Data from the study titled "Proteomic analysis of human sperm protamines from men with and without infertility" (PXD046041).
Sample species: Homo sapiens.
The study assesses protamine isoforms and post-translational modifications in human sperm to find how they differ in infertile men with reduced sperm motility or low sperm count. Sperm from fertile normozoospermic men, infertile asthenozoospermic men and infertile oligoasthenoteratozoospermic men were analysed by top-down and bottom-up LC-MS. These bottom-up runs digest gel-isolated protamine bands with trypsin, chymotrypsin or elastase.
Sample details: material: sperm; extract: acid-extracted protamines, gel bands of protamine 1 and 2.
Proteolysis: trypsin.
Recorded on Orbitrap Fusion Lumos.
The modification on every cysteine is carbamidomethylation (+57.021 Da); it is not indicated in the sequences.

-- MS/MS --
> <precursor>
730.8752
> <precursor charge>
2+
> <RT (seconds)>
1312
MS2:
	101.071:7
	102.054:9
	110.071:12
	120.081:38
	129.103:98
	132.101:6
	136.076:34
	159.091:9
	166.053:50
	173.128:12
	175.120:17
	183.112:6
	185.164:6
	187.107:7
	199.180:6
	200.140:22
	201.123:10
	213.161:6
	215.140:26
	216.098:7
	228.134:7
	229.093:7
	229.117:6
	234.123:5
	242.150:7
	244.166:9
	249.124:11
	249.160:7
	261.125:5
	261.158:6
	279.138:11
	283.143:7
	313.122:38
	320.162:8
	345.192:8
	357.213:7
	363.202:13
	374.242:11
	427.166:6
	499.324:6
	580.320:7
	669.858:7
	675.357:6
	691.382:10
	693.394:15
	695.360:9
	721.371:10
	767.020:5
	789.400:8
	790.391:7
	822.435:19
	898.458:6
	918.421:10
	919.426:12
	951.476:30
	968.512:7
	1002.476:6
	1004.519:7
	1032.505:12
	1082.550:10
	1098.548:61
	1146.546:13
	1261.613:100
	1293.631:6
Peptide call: AKYFEELELYR
Est. probability: 99%
PTMs: none
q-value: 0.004
Protein match: High mobility group protein B4 (HMGB4, Q8WW32)
Location: 151-161
Order taken from the database: E8-Y10
Peaks accounted for:
* 102.054 = imm(E)
* 120.081 = imm(F)
* 136.076 = imm(Y)
* 175.120 = y1
* 183.112 = b2-NH3
* 200.140 = b2
* 320.162 = b5^2
* 345.192 = b3-H2O
* 363.202 = b3
* 580.320 = y4
* 693.394 = y5
* 695.360 = y10^2
* 822.435 = y6
* 951.476 = y7
* 1098.548 = y8
* 1261.613 = y9